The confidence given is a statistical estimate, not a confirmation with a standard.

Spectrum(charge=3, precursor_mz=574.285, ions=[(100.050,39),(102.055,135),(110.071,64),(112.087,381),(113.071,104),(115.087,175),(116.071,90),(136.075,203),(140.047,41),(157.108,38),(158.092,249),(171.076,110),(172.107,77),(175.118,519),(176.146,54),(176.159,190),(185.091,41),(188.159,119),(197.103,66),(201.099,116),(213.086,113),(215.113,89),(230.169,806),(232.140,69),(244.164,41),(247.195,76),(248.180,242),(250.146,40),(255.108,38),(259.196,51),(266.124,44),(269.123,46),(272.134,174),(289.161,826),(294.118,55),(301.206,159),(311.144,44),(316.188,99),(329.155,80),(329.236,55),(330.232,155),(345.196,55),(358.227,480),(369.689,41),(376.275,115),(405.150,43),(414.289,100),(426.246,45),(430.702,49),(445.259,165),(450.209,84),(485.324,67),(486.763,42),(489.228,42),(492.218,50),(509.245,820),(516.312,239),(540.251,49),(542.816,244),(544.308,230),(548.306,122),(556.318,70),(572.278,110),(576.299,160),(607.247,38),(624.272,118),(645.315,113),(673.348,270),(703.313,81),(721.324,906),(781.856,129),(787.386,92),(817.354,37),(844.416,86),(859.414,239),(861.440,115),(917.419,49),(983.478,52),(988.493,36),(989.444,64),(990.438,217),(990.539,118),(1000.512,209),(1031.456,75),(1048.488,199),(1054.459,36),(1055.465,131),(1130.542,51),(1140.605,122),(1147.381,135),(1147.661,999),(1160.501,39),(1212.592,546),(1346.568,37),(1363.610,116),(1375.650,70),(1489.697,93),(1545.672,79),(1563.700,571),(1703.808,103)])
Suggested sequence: [+229.1629]-QWENGRPDYNGR [99%]
PTMs: a TMT 6/10/11-plex tag on the N-terminus; Theoretical neutral mass: 1719.8280 Da; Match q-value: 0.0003; Protein's organism: Nematostella vectensis; Observed mass: 1719.833 Da
Interpreted peaks:
imm(E): 102.06
imm(R-17): 112.09
imm(Y): 136.08
y1-18: 157.11
y1-17: 158.09
y1: 175.12
internal-PD-28: 185.09
internal-PD: 213.09
y2-17: 215.11
whole tag: 230.17
y2: 232.14
y3-17: 329.16
a1: 330.23
b1: 358.23
y7-17^2+: 430.70
y4-17: 492.22
y4: 509.25
a2: 516.31
b2: 544.31
y5-17: 607.25
y5: 624.27
b3: 673.35
y6-18: 703.31
y6: 721.32
b4: 787.39
b5: 844.42
y7-18: 859.41
y8-17: 917.42
b6-17: 983.48
b6: 1000.51
y9-17: 1031.46
y9: 1048.49
y10-17: 1160.50
b8: 1212.59
y11: 1363.61
b9: 1375.65
b10: 1489.70

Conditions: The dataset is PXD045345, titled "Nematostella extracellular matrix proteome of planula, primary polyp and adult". The sample comes from Nematostella vectensis. Sample details: material: decellularized mesoglea (extracellular matrix). Cleaved with trypsin. The mass spectrometer was Q Exactive.